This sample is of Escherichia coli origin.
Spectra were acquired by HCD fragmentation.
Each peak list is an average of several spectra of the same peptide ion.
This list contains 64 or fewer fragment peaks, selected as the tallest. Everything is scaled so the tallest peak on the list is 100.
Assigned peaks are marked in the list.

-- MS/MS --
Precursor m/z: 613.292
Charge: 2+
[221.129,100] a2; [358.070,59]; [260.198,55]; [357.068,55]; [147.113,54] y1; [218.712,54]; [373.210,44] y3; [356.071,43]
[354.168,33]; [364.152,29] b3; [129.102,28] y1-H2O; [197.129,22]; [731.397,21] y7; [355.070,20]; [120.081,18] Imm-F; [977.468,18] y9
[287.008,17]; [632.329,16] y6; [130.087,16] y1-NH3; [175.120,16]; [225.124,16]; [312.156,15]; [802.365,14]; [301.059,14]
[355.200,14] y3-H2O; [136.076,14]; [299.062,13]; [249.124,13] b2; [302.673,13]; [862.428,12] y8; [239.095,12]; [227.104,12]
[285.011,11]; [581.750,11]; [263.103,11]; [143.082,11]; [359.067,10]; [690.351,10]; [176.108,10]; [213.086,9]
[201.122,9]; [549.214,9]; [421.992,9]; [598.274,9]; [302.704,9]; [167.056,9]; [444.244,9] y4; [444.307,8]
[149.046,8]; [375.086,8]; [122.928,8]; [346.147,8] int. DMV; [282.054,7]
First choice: TFDMVTSAPEK
Confidence in the match: 99%
Mods: none
Matched intensity: 37%
Backbone bonds with an ion: 7 of 10
Residues whose order the peaks leave open: T1-F2, T6-S7, P9-E10